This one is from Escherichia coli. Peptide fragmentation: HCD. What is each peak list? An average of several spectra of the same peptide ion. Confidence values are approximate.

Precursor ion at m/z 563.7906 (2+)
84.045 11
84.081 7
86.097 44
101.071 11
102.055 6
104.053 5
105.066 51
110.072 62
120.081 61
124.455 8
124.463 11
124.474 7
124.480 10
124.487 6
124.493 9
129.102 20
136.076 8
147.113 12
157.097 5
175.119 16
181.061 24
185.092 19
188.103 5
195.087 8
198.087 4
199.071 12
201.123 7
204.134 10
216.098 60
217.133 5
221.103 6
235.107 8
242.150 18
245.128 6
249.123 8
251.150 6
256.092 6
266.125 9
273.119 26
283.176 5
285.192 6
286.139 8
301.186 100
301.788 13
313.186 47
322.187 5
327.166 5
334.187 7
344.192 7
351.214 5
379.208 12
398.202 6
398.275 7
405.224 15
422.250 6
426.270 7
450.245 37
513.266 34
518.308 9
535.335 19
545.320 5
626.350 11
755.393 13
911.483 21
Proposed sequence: SQGVELPDPGK
Confidence in the match: high, 99%
Modified residues: none
Chemical formula: C48H79N13O18
Calculated monoisotopic mass: 1125.5666 Da
Explained intensity: 42%
Fragment ions: y1 at 147.11 | y2 at 204.13 | y3 at 301.19 | y5 at 513.27 | y6 at 626.35 | y7 at 755.39 | y9 at 911.48 | b2 at 216.10 | b3 at 273.12 | y1-18 at 129.10 | y3-18 at 283.18 | y4-18 at 398.20 | b2-18 at 198.09 | b2-17 at 199.07 | b3-17 at 256.09 | a2 at 188.10 | int GVE at 286.14 | imm. E-18 at 84.05 | imm. K-17 at 84.08 | imm. L/I at 86.10 | imm. Q at 101.07 | imm. E at 102.06